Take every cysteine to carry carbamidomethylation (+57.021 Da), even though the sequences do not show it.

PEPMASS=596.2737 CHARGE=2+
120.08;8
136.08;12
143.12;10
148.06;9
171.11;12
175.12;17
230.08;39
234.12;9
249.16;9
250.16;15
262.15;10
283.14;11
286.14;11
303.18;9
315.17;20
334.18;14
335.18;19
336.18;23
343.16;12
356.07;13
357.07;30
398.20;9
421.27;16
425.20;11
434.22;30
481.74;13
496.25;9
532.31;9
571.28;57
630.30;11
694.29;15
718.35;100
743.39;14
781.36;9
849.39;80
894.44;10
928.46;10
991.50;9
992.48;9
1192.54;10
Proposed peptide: GGDLMFHMQR - 0.99
Modifications: none
Molecular formula: C50H78N16O14S2
Precursor error: +0.3 ppm
Cleavages seen: 7 of 9
Precursor neutral mass: 1190.533 Da
Fragment matches:
120.08;8 = imm F
136.08;12 = ?
143.12;10 = ?
148.06;9 = ?
171.11;12 = ?
175.12;17 = y1
230.08;39 = b3
234.12;9 = ?
249.16;9 = ?
250.16;15 = ?
262.15;10 = ?
283.14;11 = ?
286.14;11 = int. GDL
303.18;9 = y2
315.17;20 = a4
334.18;14 = ?
335.18;19 = ?
336.18;23 = ?
343.16;12 = b4
356.07;13 = ?
357.07;30 = ?
398.20;9 = ?
421.27;16 = ?
425.20;11 = y6^2
434.22;30 = y3
481.74;13 = y7^2
496.25;9 = ?
532.31;9 = ?
571.28;57 = y4
630.30;11 = ?
694.29;15 = ?
718.35;100 = y5
743.39;14 = ?
781.36;9 = ?
849.39;80 = y6
894.44;10 = ?
928.46;10 = ?
991.50;9 = ?
992.48;9 = ?
1192.54;10 = ?

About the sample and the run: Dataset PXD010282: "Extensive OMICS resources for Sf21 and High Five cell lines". The study's record names Spodoptera frugiperda and Trichoplusia ni. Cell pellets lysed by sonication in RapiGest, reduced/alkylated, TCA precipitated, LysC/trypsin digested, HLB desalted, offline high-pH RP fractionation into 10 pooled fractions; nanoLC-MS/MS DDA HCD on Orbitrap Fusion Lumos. The sample: strain: High Five; material: cells; extract: tryptic peptides, high pH reversed-phase prefractionated; method: MaxQuant Andromeda peak list, HCD FTMS. The protease used was trypsin. The software merged each recognised isotope cluster into one peak at charge 1.